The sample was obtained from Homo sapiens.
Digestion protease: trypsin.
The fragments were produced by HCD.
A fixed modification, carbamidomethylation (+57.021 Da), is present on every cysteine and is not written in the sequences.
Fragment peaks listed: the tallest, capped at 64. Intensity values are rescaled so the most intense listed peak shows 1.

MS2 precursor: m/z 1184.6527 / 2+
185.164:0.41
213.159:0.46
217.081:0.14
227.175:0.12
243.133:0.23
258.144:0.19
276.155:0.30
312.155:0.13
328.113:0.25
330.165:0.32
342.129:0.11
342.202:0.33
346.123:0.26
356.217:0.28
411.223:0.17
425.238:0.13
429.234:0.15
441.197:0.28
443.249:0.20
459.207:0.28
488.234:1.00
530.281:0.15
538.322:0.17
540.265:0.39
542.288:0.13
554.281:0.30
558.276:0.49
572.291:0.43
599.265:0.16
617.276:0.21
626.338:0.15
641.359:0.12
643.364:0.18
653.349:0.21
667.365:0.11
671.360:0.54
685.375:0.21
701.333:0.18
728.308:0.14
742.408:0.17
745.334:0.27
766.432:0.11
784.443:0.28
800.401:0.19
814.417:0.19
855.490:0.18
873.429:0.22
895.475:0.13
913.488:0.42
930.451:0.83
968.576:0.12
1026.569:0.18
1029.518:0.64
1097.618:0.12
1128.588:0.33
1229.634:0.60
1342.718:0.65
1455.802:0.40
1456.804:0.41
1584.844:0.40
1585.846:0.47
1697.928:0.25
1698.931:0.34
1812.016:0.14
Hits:
- LVESELLEILTVVGKQEPDEK 0.99
Theoretical neutral mass: 2367.2785 Da
Mass error: +5.2 ppm
Intensity explained: 82%
Backbone bonds with an ion: 17 of 20
Protein: Protein unc-45 homolog B (UNC45B, Q8IWX7)
Residues: 886-906
Species: Homo sapiens
Peak assignments:
185.164:0.41 [a2]
213.159:0.46 [b2]
217.081:0.14 [int. ES]
227.175:0.12 [int. LL]
243.133:0.23 [int. EL]
258.144:0.19 [y2-H2O]
276.155:0.30 [y2]
312.155:0.13 [int. SEL-H2O]
328.113:0.25 [int. ESE-H2O]
330.165:0.32 [int. SEL]
342.129:0.11 [int. EPD]
342.202:0.33 [b3]
346.123:0.26 [int. ESE]
356.217:0.28 [int. ELL]
411.223:0.17 [b4-H2O]
425.238:0.13 [n/a]
429.234:0.15 [b4]
441.197:0.28 [n/a]
443.249:0.20 [int. SELL]
459.207:0.28 [int. ESEL]
488.234:1.00 [y4]
530.281:0.15 [a5]
538.322:0.17 [n/a]
540.265:0.39 [b5-H2O]
542.288:0.13 [n/a]
554.281:0.30 [n/a]
558.276:0.49 [b5]
572.291:0.43 [n/a]
599.265:0.16 [y5-H2O]
617.276:0.21 [y5]
626.338:0.15 [n/a]
641.359:0.12 [n/a]
643.364:0.18 [a6]
653.349:0.21 [b6-H2O]
667.365:0.11 [n/a]
671.360:0.54 [b6]
685.375:0.21 [n/a]
701.333:0.18 [n/a]
728.308:0.14 [y6-NH3]
742.408:0.17 [n/a]
745.334:0.27 [y6]
766.432:0.11 [b7-H2O]
784.443:0.28 [b7]
800.401:0.19 [n/a]
814.417:0.19 [n/a]
855.490:0.18 [n/a]
873.429:0.22 [y7]
895.475:0.13 [b8-H2O]
913.488:0.42 [b8]
930.451:0.83 [y8]
968.576:0.12 [n/a]
1026.569:0.18 [b9]
1029.518:0.64 [y9]
1097.618:0.12 [n/a]
1128.588:0.33 [y10]
1229.634:0.60 [y11]
1342.718:0.65 [y12]
1455.802:0.40 [y13]
1456.804:0.41 [y13 isotope]
1584.844:0.40 [y14]
1585.846:0.47 [y14 isotope]
1697.928:0.25 [y15]
1698.931:0.34 [y15 isotope]
1812.016:0.14 [n/a]